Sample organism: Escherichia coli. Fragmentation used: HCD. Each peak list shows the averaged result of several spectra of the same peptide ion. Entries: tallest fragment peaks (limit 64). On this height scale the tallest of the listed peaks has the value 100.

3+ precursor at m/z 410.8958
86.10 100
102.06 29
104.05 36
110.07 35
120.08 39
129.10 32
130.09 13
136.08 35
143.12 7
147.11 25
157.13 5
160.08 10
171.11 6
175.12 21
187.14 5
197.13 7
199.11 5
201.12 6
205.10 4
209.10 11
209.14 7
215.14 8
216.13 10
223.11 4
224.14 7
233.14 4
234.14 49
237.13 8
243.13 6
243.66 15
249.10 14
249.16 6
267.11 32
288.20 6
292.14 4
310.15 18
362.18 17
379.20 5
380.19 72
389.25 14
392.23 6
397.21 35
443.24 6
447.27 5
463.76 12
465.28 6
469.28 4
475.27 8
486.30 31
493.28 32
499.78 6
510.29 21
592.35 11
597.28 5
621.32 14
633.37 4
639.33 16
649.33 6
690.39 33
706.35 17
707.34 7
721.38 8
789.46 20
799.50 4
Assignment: EHLIVELYSK - 99%
PTMs: none
Chemical formula: C57H91N13O17
Calculated mass: 1229.6656 Da
Matched intensity: 61%
Bonds covered: 8 of 9
Source protein: Small ribosomal subunit protein uS4 (rpsD, P0A7V8)
Taxon: Escherichia coli
Order taken from the database: E1-H2
Fragment assignments:
- y(1), 147.11
- y(2), 234.14
- y(3), 397.21
- y(3) 2+, 199.11
- y(4), 510.29
- y(5), 639.33
- b(2), 267.11
- b(3), 380.19
- b(4), 493.28
- b(5), 592.35
- b(6), 721.38
- y(1)-H2O, 129.10
- y(1)-NH3, 130.09
- y(2)-H2O, 216.13
- y(3)-H2O, 379.20
- y(5)-H2O, 621.32
- b(2)-H2O, 249.10
- b(3)-H2O, 362.18
- b(4)-H2O, 475.27
- a(1), 102.06
- a(4), 465.28
- EL-CO internal, 215.14
- EL internal, 243.13
- immonium L/I, 86.10
- immonium H, 110.07
- immonium Y, 136.08